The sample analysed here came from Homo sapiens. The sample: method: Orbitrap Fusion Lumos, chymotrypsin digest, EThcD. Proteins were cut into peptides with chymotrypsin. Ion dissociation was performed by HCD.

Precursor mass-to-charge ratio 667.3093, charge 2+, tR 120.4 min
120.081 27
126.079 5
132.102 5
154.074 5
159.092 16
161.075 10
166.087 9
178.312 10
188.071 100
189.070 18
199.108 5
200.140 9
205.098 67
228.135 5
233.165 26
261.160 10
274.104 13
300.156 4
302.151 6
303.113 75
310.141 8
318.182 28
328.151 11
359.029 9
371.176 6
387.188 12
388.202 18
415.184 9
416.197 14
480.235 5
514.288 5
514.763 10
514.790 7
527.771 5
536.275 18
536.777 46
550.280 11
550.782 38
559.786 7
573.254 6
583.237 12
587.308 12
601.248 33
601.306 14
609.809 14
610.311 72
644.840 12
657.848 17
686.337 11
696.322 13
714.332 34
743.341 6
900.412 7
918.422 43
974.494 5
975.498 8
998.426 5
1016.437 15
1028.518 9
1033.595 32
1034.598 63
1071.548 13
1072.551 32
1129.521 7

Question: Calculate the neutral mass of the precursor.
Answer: 1332.604 Da, obtained as 2 × (m/z − 1.00728).

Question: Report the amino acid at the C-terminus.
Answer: Tryptophan (W).

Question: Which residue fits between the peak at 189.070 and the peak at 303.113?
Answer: The step is 114.043; asparagine (N) has residue mass 114.043 and matches it.

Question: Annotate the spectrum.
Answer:
| m/z | ion |
|---|---|
| 205.10 | y1 |
| 318.18 | y2 |
| 918.42 | y8 |
| 189.07 | b2 |
| 303.11 | b3 |
| 416.20 | b4 |
| 743.34 | b7 |
| 1016.44 | b10 |
| 1129.52 | b11 |
| 900.41 | y8-H2O |
| 998.43 | b10-H2O |
| 161.08 | a2 |
| 388.20 | a4 |
| 274.10 | internal ESG |
| 300.16 | internal GEL |
| 310.14 | internal PTE-H2O |
| 328.15 | internal PTE |
| 387.19 | internal SGEL |
| 415.18 | internal PTES |
| 601.25 | internal PTESGE |
| 159.09 | imm W |

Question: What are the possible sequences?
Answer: GMNLPTESGELW (99%)

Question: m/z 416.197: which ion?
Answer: m/z 416.197 is due to b4, that is, the first 4 residues (GMNL), charge 1+.

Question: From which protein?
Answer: Pepsin A-4 (PGA4, P0DJD7), residues 350 to 361; number of other genes with the same peptide: 1.

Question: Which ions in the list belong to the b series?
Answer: b2, b3, b4, b7, b10 and b11.